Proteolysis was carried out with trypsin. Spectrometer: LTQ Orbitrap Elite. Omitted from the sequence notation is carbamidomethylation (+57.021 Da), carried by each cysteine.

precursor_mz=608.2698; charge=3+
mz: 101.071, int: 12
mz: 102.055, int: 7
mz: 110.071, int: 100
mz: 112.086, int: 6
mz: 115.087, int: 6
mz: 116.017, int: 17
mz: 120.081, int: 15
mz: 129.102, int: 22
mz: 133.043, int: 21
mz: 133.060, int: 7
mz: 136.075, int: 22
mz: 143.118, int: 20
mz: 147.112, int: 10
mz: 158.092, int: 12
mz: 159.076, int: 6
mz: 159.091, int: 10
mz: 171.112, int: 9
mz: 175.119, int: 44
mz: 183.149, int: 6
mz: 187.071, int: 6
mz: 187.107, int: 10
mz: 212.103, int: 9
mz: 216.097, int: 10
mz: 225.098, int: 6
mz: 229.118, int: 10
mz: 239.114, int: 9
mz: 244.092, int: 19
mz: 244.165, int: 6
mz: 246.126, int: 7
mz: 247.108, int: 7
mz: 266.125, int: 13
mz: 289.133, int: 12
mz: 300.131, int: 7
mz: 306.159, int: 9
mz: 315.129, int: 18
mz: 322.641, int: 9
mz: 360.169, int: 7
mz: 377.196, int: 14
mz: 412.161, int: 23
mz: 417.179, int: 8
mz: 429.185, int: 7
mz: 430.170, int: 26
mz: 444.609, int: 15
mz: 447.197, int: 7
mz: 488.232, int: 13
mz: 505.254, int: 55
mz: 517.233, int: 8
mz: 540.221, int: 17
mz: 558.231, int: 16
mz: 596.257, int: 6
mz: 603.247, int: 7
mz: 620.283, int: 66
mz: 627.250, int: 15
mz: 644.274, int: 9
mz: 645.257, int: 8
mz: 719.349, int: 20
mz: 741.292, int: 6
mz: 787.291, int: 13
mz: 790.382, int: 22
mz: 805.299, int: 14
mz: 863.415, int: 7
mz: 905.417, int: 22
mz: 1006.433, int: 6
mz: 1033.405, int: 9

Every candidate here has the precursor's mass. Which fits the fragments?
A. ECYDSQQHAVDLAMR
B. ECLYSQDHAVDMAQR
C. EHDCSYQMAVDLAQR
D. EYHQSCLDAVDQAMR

D. b and y ions matched in the spectrum: 3 for A, 6 for B, 1 for C and 13 for D.

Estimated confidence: secure
Marked peaks: 101.071 = imm Q, 102.055 = a1, 110.071 = imm H, 112.086 = imm R-NH3, 133.043 = imm C(cam), 136.075 = imm Y, 143.118 = AV-CO internal, 158.092 = y1-NH3, 159.076 = DA-CO internal, 171.112 = AV internal, 175.119 = y1, 187.071 = DA internal, 216.097 = QS internal, 229.118 = LD internal, 244.092 = DQ internal, 266.125 = HQ internal, 289.133 = y2-NH3, 306.159 = y2, 315.129 = DQA internal, 360.169 = y3-NH3, 377.196 = y3, 412.161 = b3-H2O, 429.185 = YHQ internal, 430.170 = b3, 488.232 = y4-NH3, 505.254 = y4, 540.221 = b4-H2O, 558.231 = b4, 603.247 = y5-NH3, 620.283 = y5, 627.250 = b5-H2O, 645.257 = b5, 719.349 = y6, 787.291 = b6-H2O, 790.382 = y7, 805.299 = b6, 905.417 = y8, 1033.405 = b8